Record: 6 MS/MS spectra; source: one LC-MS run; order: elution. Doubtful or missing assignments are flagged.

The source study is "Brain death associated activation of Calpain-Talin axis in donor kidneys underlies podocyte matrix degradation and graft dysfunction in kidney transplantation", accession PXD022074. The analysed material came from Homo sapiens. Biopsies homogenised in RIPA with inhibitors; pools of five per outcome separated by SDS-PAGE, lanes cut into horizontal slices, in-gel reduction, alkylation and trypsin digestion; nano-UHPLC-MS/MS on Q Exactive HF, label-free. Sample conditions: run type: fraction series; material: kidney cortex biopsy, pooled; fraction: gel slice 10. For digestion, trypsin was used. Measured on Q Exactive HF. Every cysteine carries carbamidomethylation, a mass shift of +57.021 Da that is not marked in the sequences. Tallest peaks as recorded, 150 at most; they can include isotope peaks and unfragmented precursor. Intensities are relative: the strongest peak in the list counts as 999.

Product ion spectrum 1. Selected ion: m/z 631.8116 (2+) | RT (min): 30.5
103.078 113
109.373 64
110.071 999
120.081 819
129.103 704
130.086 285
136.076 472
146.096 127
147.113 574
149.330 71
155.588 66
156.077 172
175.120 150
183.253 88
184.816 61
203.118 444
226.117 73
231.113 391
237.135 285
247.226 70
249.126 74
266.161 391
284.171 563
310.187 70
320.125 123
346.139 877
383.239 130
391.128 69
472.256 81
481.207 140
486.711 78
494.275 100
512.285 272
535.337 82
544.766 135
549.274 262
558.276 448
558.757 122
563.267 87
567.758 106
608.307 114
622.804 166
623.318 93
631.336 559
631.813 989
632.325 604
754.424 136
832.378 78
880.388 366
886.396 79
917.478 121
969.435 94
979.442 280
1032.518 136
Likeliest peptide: [+26.0157]-FGDYNKEVHK, fair, 65%
Peaks accounted for: H immonium (110.071), F immonium (120.081), y1-H2O (129.103), y1-NH3 (130.086), Y immonium (136.076), a1 (146.096), y1 (147.113), a2 (203.118), b2 (231.113), int(VH) (237.135), y2-H2O (266.161), y2 (284.171), b3 (346.139), y3 (383.239), y4-H2O (494.275), y4 (512.285), b9++ (558.757), p-H2O++ (622.804), p++ (631.813), y6 (754.424), b7 (880.388), y7 (917.478), b8 (979.442), y8 (1032.518)

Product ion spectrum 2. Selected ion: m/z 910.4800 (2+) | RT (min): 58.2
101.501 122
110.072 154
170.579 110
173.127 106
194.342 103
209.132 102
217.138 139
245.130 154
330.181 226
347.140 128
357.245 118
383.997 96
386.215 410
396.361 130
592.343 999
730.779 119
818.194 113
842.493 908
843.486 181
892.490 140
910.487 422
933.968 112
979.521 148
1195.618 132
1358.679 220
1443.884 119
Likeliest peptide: FSLIYSEHPFIVPGGR picked at isotope +1, good, 90%
Peaks accounted for: H immonium (110.072), int(PF) (245.130), b3-H2O (330.181), y4 (386.215), y8 (842.493), y11 (1195.618), y12 (1358.679)

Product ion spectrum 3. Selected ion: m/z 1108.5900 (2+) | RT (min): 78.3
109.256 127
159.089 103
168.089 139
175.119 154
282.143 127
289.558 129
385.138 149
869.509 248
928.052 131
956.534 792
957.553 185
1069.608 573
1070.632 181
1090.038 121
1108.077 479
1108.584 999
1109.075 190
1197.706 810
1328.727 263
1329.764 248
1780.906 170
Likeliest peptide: DGETLEELMKLSPEELLLR picked at isotope +1, good, 90%
Peaks accounted for: y1 (175.119), b4-H2O (385.138), y7 (869.509), y8 (956.534), y16++ (957.553), y9 (1069.608), p++ (1108.077), p++ iso1 (1108.584), y10 (1197.706)

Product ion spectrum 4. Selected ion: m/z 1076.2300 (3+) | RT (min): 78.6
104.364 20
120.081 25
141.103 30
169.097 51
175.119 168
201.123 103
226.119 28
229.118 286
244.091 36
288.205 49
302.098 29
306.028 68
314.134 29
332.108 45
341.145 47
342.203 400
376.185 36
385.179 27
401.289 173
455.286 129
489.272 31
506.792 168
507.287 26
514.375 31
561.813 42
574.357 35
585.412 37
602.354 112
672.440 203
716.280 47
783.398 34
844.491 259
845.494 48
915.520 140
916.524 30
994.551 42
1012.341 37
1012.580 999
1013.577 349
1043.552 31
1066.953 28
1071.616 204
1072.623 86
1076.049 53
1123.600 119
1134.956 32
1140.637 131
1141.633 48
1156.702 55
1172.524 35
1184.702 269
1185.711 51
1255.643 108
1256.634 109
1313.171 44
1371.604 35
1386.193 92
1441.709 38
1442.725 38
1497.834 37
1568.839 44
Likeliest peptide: DLLLFLAERLPTDASEDADQPAGDSAILLR picked at isotope +1, firm, 99%
Peaks accounted for: F immonium (120.081), int(PA-CO) (141.103), int(PA) (169.097), y1 (175.119), a2 (201.123), int(QP) (226.119), b2 (229.118), int(DQ) (244.091), y2 (288.205), int(DAD) (302.098), int(PTD) (314.134), int(SED) (332.108), int(DQP) (341.145), b3 (342.203), y3 (401.289), b4 (455.286), y10++ (506.792), y4 (514.375), y11-H2O++ (561.813), a5 (574.357), y5 (585.412), b5 (602.354), y6 (672.440), y8 (844.491), y8 iso1 (845.494), b8 (915.520), b8 iso1 (916.524), y10 (1012.580), y10 iso1 (1013.577), b9 (1071.616), b9 iso1 (1072.623), y11-NH3 (1123.600), y11 (1140.637), y11 iso1 (1141.633), a10 (1156.702), b10 (1184.702), b10 iso1 (1185.711), y26++ (1386.193), b13 (1497.834)

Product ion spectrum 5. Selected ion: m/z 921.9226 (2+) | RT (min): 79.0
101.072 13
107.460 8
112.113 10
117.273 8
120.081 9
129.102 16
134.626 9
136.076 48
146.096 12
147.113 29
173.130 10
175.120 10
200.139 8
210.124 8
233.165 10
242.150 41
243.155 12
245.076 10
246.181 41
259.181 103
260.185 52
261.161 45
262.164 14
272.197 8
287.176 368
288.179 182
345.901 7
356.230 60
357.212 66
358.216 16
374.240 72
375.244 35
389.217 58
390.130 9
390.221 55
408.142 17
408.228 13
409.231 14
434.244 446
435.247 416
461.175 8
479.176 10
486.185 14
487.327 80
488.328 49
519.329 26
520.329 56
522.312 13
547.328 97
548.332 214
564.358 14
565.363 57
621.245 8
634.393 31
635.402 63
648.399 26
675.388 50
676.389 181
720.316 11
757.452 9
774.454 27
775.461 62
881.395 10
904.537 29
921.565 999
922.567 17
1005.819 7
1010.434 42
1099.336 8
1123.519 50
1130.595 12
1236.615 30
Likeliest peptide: [+42.0106]-SDYAQLLEDMQNAFR, speculative, 30%
Peaks accounted for: Q immonium (101.072), F immonium (120.081), Y immonium (136.076), y1 (175.120), b2 (245.076), b3-H2O (390.130), b3 (408.142), b4-H2O (461.175), b4 (479.176), b6 (720.316), y7 (881.395), y8 (1010.434), y9 (1123.519), y10 (1236.615)

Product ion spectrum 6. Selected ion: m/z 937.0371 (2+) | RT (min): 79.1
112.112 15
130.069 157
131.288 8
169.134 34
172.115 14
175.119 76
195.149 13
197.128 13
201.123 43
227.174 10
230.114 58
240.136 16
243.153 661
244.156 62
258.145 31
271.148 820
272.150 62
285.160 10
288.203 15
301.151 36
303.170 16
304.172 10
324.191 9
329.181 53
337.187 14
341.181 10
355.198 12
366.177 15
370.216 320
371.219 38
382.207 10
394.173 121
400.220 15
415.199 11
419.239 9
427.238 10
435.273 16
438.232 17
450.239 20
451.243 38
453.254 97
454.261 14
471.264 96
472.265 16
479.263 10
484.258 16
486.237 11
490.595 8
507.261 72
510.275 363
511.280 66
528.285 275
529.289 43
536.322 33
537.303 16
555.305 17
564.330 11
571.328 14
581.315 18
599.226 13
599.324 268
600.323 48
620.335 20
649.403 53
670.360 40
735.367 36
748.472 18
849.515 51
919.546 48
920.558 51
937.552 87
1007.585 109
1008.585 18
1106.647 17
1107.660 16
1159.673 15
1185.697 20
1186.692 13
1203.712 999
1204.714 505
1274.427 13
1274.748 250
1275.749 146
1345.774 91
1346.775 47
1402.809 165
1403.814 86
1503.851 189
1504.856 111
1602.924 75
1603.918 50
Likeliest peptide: [+26.0157]-LMVTGAAPVSATVLTFLR, good, 90%
Peaks accounted for: a1 (112.112), int(PV-CO) (169.134), y1 (175.119), int(PV) (197.128), int(VT) (201.123), int(TGA) (230.114), int(AAP) (240.136), a2 (243.153), a2 iso1 (244.156), int(VTG) (258.145), b2 (271.148), b2 iso1 (272.150), y2 (288.203), int(TGAA) (301.151), int(VTGA) (329.181), int(APVS) (355.198), b3 (370.216), b3 iso1 (371.219), y3 (435.273), b4-H2O (453.254), b4-H2O iso1 (454.261), b4 (471.264), b4 iso1 (472.265), b5-H2O (510.275), b5-H2O iso1 (511.280), b5 (528.285), b5 iso1 (529.289), y4 (536.322), a6 (571.328), b6-H2O (581.315), b6 (599.324), b6 iso1 (600.323), y5 (649.403), b7 (670.360), y6 (748.472), y7 (849.515), y8 (920.558), y9 (1007.585), y9 iso1 (1008.585), y10 (1106.647), y10 iso1 (1107.660), y11-H2O (1185.697), y11-H2O iso1 (1186.692), y11 (1203.712), y11 iso1 (1204.714), y12 (1274.748), y12 iso1 (1275.749), y13 (1345.774), y13 iso1 (1346.775), y14 (1402.809), y14 iso1 (1403.814), y15 (1503.851), y15 iso1 (1504.856), y16 (1602.924), y16 iso1 (1603.918)